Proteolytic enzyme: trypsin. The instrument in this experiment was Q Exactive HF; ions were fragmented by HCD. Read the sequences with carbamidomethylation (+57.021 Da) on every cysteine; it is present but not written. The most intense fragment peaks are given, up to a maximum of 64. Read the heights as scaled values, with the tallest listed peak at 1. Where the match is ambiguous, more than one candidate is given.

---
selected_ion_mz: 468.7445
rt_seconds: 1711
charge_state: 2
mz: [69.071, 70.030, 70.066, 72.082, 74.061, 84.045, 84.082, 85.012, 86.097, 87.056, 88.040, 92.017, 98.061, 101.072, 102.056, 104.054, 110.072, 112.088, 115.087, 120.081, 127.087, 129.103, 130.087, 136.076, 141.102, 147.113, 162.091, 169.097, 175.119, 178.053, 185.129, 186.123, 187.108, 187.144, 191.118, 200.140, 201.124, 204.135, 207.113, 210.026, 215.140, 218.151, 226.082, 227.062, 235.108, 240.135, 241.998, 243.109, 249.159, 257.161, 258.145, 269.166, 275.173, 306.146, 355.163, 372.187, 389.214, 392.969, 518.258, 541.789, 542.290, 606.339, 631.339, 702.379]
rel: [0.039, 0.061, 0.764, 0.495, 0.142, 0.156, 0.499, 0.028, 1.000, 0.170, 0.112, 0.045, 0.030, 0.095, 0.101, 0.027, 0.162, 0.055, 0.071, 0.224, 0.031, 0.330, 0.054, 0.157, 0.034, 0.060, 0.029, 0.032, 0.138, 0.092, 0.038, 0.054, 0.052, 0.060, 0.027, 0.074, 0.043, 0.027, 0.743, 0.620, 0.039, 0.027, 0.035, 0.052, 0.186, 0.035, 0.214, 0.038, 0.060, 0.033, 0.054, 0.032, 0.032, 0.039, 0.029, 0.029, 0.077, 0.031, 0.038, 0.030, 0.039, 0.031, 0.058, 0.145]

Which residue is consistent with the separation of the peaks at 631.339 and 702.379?
The residue mass of alanine (A) is 71.037, which matches the gap of 71.040.

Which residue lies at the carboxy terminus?
Lysine, symbol K.

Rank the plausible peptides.
SFALENQK (99%)

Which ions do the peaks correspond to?
86.10: immonium L/I
207.11: a2
84.08: immonium K-NH3
129.10: y1-H2O
120.08: immonium F
235.11: b2
87.06: immonium N
84.05: immonium E-H2O
702.38: y6
102.06: immonium E
101.07: immonium Q
389.21: y3
147.11: y1
631.34: y5
258.15: y2-NH3
130.09: y1-NH3
306.15: b3
518.26: y4
257.16: y2-H2O
275.17: y2
372.19: y3-NH3

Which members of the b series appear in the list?
b2 and b3.

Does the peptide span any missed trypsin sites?
Missed cleavages: none.